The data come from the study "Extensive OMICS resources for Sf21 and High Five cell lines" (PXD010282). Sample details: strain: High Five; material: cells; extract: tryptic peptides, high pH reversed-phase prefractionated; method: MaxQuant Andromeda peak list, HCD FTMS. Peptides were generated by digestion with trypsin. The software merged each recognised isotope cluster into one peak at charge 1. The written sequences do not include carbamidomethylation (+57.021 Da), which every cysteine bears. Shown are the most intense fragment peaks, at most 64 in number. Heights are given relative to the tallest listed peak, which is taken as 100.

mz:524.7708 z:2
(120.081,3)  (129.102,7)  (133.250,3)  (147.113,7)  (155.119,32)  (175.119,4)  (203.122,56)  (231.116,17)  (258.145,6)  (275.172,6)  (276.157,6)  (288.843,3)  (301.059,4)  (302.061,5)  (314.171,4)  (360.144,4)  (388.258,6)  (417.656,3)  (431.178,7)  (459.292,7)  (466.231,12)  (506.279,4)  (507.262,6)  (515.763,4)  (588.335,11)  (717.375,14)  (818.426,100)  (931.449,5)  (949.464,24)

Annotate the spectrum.
* 129.102 = y1-18
* 147.113 = y1
* 203.122 = a2
* 231.116 = b2
* 258.145 = y2-17
* 275.172 = y2
* 314.171 = EAI internal
* 388.258 = y3
* 431.178 = TEEA internal
* 459.292 = y4
* 466.231 = y8-18^2
* 515.763 = precursor-18^2
* 588.335 = y5
* 717.375 = y6
* 818.426 = y7
* 931.449 = y8-18
* 949.464 = y8

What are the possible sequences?
VMTEEAIQK (99%)

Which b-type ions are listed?
b2.